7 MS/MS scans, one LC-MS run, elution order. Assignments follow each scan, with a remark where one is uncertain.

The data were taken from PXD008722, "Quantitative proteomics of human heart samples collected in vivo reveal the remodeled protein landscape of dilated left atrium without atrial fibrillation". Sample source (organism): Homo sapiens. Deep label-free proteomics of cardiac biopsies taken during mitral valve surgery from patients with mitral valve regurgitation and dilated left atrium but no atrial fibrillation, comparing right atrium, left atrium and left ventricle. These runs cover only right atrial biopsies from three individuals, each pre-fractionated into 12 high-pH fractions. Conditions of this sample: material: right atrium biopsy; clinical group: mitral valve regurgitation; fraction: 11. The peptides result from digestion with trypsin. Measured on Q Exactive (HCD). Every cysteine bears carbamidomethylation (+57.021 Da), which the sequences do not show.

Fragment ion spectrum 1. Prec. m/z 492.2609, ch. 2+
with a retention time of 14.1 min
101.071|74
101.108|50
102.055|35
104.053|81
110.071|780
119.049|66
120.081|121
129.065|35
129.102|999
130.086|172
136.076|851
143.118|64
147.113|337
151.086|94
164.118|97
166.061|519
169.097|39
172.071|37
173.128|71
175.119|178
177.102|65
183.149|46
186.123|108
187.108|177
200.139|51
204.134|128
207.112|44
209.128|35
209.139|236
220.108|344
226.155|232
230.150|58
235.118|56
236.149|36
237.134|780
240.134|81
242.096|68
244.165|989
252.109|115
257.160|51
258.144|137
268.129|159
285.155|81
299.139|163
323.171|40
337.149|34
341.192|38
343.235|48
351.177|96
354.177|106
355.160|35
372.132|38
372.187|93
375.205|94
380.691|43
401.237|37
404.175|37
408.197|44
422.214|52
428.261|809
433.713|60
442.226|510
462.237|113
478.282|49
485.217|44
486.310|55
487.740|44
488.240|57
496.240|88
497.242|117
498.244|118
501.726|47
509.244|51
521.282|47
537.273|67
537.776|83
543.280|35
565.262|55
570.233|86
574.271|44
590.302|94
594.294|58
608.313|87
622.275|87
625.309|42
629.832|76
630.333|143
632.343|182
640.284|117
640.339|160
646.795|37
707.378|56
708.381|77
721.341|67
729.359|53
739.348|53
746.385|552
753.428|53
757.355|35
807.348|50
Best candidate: VHNGISMPK via the M+1 peak
Match confidence: very high
Other contenders: nothing close
Matched intensity: 50%
From protein: Fibronectin type III and SPRY domain-containing protein 2 (FSD2, A1L4K1)
Protein positions: 736-744
Interpreted peaks:
101.108,immonium K
104.053,immonium M
110.071,immonium H
129.102,y1-H2O
130.086,y1-NH3
147.113,y1
209.139,a2
226.155,y2-H2O
237.134,b2
240.134,int. GIS-H2O
244.165,y2
258.144,int. GIS
285.155,int. NGI
351.177,b3
372.187,int. NGIS
375.205,y3
408.197,b4
422.214,int. HNGI
433.713,y8-NH3(2+)
442.226,y8(2+)
462.237,y4
521.282,b5
590.302,b6-H2O
608.313,b6
632.343,y6
721.341,b7-H2O
729.359,y7-NH3
739.348,b7
746.385,y7

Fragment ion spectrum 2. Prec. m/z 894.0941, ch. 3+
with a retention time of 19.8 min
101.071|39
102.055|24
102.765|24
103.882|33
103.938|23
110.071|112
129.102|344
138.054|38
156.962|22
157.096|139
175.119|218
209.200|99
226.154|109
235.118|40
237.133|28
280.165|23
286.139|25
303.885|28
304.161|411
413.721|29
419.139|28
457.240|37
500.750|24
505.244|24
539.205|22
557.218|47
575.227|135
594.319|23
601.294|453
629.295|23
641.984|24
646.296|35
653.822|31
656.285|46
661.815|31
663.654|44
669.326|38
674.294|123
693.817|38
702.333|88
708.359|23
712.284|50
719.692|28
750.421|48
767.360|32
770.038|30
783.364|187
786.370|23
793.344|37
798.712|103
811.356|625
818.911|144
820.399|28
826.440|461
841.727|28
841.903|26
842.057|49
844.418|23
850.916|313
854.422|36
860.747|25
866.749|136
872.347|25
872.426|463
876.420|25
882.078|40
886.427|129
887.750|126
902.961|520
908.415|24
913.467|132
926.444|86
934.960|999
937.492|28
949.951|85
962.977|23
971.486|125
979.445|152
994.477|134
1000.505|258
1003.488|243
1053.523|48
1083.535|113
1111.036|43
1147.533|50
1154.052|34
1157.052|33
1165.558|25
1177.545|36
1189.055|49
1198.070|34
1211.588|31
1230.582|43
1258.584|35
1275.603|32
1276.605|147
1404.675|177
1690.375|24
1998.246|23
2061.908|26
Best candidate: GVESSDVHPAPTVQQM[Oxidation]SSPKPAEER via the M+1 peak
Match confidence: very high
Other contenders: nothing close
Matched intensity: 84%
From protein: RNA-binding protein 20 (RBM20, Q5T481)
Protein positions: 1031-1055
Interpreted peaks:
101.071,immonium Q
102.055,immonium E
110.071,immonium H
129.102,a2
157.096,b2
175.119,y1
226.154,int. PK
235.118,int. HP
237.133,int. VH
286.139,b3
304.161,y2
413.721,y7(2+)
419.139,int. ESSD
457.240,y8(2+)
500.750,y9(2+)
557.218,b6-H2O
575.227,b6
594.319,int. PAPTVQ
601.294,y5
629.295,y11-H2O(2+)
656.285,b7-H2O
674.294,b7
693.817,y12-NH3(2+)
702.333,y12(2+)
783.364,a8
793.344,b8-H2O
798.712,y22(3+)
811.356,b8
818.911,y15-CH4SO(2+)
826.440,y7
841.727,y23(3+)
841.903,y15-H2O(2+)
842.057,y23(3+) M+1
850.916,y15(2+)
872.426,precursor-CH4SO(3+)
886.427,y16(2+)
887.750,precursor-H2O(3+)
902.961,y17-CH4SO(2+)
908.415,b9
913.467,y8
926.444,y17-NH3(2+)
934.960,y17(2+)
971.486,y18-CH4SO(2+)
979.445,b10
994.477,y18-H2O(2+)
1000.505,y9
1003.488,y18(2+)
1083.535,y10-CH4SO
1147.533,y10
1154.052,y21(2+)
1177.545,b12
1189.055,y22-NH3(2+)
1275.603,y11
1276.605,b13
1404.675,b14

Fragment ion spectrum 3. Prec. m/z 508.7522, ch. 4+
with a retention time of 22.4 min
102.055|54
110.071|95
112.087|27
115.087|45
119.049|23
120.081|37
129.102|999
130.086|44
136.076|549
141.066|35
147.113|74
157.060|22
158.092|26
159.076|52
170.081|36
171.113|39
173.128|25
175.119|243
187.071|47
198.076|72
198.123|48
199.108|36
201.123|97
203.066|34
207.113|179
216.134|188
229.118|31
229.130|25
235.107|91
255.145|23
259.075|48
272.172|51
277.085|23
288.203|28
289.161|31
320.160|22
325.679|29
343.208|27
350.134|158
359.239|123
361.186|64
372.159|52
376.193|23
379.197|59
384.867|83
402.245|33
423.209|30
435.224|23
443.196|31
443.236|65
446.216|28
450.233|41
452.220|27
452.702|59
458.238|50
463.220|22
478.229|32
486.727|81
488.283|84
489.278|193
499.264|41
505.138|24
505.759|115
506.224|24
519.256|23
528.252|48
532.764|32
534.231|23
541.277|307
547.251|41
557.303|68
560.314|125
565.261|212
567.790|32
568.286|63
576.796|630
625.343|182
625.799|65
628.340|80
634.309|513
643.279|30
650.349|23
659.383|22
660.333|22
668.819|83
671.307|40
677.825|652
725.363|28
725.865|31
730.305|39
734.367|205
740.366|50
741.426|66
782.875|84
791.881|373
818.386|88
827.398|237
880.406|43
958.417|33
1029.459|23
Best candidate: SKYADLSDAANRN[Deamidated]HEALR
Match confidence: high
Other contenders: SKYADLSDAAN[Deamidated]RNHEALR (very low)
The doubt is over which residue is modified.
Matched intensity: 68%
From protein: Peripherin (PRPH, P41219)
Protein positions: 289-306
Interpreted peaks for the leading candidate:
102.055,immonium E
110.071,immonium H
112.087,immonium R-NH3
136.076,immonium Y
158.092,y1-NH3
159.076,int. AD-CO
173.128,int. LS-CO
175.119,y1
187.071,int. AD
198.123,b2-H2O
199.108,b2-NH3
201.123,int. LS
203.066,int. SD
207.113,int. YA-CO
216.134,b2
229.118,int. DL
235.107,int. YA
288.203,y2
350.134,int. YAD
359.239,y3
361.186,y9(3+)
379.197,b3
384.867,y10(3+)
423.209,y11(3+)
450.233,b4
452.220,y12(3+)
463.220,int. YADL
478.229,int. KYAD
488.283,y4
505.759,y8(2+)
528.252,y14(3+)
532.764,y9-NH3(2+)
541.277,y9(2+)
547.251,b5-H2O
565.261,b5
567.790,y10-H2O(2+)
568.286,y10-NH3(2+)
576.796,y10(2+)
625.343,y5
625.799,y11-NH3(2+)
634.309,y11(2+)
660.333,b6-H2O
668.819,y12-H2O(2+)
677.825,y12(2+)
725.363,y13-H2O(2+)
725.865,y13-H2O(2+) M+1
734.367,y13(2+)
740.366,y6
782.875,y14-H2O(2+)
791.881,y14(2+)
827.398,y15(2+)
880.406,b8

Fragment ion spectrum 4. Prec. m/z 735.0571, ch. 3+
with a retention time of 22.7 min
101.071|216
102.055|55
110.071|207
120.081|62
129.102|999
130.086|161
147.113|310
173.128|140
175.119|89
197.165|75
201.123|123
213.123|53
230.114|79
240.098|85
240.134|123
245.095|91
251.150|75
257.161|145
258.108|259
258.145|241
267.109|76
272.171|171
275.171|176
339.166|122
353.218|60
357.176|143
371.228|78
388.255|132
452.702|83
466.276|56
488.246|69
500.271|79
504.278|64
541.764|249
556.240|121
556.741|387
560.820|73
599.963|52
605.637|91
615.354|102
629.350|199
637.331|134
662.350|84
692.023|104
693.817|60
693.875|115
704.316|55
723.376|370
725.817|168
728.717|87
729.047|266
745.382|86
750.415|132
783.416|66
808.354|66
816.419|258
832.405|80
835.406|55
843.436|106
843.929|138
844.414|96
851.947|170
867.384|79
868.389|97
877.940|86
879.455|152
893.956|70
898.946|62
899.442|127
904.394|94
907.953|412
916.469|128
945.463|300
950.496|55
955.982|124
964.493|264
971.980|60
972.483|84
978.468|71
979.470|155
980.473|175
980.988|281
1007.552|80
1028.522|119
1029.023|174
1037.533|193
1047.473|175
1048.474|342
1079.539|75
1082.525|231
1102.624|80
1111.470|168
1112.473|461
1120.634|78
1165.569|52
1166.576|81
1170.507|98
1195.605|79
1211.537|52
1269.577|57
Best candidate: KLEEHLEKLHEANNELQK via the M+1 peak
Match confidence: very high
Other contenders: nothing close
Matched intensity: 59%
From protein: Protein Hook homolog 3 (HOOK3, Q86VS8)
Protein positions: 547-564
Interpreted peaks:
101.071,immonium Q
102.055,immonium E
110.071,immonium H
129.102,y1-H2O
130.086,y1-NH3
147.113,y1
251.150,int. HL
257.161,y2-H2O
258.145,y2-NH3
267.109,int. EH
275.171,y2
339.166,int. NEL-H2O
353.218,b3-H2O
357.176,int. NEL
371.228,b3
388.255,y3
500.271,b4
504.278,b8(2+)
541.764,y9(2+)
560.820,b9(2+)
629.350,b10(2+)
637.331,b5
662.350,y11(2+)
692.023,y17(3+)
693.875,b11(2+)
728.717,precursor-H2O(3+)
729.047,precursor-NH3(3+)
745.382,y6
750.415,b6
783.416,y13(2+)
816.419,y7
843.436,b14(2+)
851.947,y14(2+)
879.455,b7
898.946,b15-H2O(2+)
899.442,b15-NH3(2+)
907.953,b15(2+)
916.469,y15(2+)
945.463,y8
955.982,b16-NH3(2+)
964.493,b16(2+)
971.980,y16-H2O(2+)
972.483,y16-NH3(2+)
980.988,y16(2+)
1007.552,b8
1028.522,b17(2+)
1029.023,y17-NH3(2+)
1037.533,y17(2+)
1082.525,y9
1102.624,b9-H2O
1120.634,b9
1195.605,y10

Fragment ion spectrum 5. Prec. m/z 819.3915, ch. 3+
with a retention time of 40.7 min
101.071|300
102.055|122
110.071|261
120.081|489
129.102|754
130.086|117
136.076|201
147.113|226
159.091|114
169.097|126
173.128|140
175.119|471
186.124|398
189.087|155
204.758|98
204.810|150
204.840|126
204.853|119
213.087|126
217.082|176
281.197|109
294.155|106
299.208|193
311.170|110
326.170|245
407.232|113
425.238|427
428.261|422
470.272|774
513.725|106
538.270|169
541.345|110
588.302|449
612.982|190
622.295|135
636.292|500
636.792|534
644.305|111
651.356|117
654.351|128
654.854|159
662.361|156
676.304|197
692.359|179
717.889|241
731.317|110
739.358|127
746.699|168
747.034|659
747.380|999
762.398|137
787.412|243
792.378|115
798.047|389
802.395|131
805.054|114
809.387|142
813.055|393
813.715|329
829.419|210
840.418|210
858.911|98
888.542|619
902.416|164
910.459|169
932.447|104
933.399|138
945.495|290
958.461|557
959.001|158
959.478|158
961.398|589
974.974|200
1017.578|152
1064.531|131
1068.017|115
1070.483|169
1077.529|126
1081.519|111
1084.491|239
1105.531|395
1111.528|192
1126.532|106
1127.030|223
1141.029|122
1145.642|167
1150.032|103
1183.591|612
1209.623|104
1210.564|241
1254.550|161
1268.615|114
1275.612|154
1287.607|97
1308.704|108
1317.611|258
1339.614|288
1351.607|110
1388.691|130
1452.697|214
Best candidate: SESWERGEPGRPALYFCGSIR via the M+2 peak
Match confidence: high
Other contenders: nothing close
Matched intensity: 31%
From protein: 5-hydroxymethyl-dUMP N-hydrolase (DNPH1, O43598)
Protein positions: 10-30
Interpreted peaks:
102.055,immonium E
120.081,immonium F
136.076,immonium Y
159.091,immonium W
175.119,y1
189.087,a2
217.082,b2
636.292,b11(2+)
636.792,b11(2+) M+1
676.304,b12-NH3(2+)
739.358,y6
746.699,y19(3+)
747.034,y19(3+) M+1
747.380,y13(2+)
813.055,precursor-NH3(3+)
840.418,y15(2+)
902.416,y7
933.399,a8
961.398,b8
1183.591,y10
1254.550,b11-NH3
1351.607,b12-NH3

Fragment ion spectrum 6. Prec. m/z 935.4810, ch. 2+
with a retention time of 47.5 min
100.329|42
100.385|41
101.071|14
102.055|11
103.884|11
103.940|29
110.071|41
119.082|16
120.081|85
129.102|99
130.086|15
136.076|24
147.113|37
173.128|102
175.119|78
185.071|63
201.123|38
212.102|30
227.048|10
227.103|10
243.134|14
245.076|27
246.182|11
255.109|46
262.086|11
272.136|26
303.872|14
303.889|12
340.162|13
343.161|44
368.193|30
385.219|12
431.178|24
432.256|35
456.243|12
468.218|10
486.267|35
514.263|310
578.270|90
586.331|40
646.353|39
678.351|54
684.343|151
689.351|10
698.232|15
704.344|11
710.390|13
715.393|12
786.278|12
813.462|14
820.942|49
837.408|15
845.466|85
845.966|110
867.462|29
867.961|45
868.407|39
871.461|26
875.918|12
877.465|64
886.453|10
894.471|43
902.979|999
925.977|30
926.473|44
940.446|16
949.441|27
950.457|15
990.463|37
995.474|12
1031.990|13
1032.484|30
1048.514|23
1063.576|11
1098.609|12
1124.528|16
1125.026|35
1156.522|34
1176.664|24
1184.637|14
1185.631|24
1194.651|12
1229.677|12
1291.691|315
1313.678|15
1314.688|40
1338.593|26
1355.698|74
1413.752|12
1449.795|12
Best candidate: DRLEPPELILDANM[Oxidation]AR via the M+1 peak
Match confidence: very high
Other contenders: nothing close
Matched intensity: 57%
From protein: Titin (TTN, Q8WZ42)
Protein positions: 18138-18153
Interpreted peaks:
102.055,immonium E
175.119,y1
255.109,b2-NH3
272.136,b2
368.193,b3-NH3
385.219,b3
486.267,a4
514.263,b4
578.270,y5
646.353,b11(2+)
678.351,y12(2+)
837.408,b7
845.466,y15-CH4SO(2+)
845.966,y15-CH4SO(2+) M+1
877.465,y15(2+)
902.979,precursor-CH4SO(2+)
925.977,precursor-H2O(2+)
926.473,precursor-NH3(2+)
1063.576,b9
1176.664,b10
1194.651,y11-CH4SO
1291.691,b11
1355.698,y12

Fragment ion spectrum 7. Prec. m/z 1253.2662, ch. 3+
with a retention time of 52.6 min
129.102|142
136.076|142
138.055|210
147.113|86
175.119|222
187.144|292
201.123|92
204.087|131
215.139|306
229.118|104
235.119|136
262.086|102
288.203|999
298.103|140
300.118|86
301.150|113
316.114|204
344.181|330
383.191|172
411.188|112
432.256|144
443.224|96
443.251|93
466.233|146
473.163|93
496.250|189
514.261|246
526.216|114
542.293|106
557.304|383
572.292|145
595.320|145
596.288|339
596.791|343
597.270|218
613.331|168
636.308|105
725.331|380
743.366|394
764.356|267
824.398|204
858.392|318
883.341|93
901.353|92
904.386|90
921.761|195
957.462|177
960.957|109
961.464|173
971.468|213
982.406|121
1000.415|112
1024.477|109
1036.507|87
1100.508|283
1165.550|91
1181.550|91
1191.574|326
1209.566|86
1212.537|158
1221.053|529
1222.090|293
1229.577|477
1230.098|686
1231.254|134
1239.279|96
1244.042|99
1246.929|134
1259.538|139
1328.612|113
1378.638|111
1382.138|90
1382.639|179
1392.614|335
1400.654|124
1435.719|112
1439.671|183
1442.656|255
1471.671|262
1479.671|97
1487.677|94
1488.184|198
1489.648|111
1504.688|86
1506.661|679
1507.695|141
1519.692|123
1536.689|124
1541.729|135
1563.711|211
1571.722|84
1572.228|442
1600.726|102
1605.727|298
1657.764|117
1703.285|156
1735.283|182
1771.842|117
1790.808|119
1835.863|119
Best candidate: TLEVEIEPGVRDGM[Oxidation]EYPFIGEGEPHVDGEPGDLR via the M+3 peak
Match confidence: moderate
Other contenders: TLEVEIEP[Oxidation]GVRDGMEYPFIGEGEPHVDGEPGDLR via the M+3 peak (very low)
The doubt is over which residue is modified.
From protein: DnaJ homolog subfamily B member 11 (DNAJB11, Q9UBS4)
Protein positions: 207-240
Interpreted peaks for the leading candidate:
136.076,immonium Y
175.119,y1
187.144,a2
215.139,b2
288.203,y2
298.103,int. EGE-H2O
316.114,int. EGE
344.181,b3
383.191,int. EPGV
443.224,y4-NH3
443.251,b4
557.304,y5
572.292,b5
596.288,y11(2+)
596.791,y11(2+) M+1
743.366,y7
858.392,y8
957.462,y9
960.957,y18(2+)
961.464,y18(2+) M+1
1191.574,y11
1209.566,b22-NH3(2+)
1489.648,y14-NH3
1563.711,y15
1790.808,b33(2+)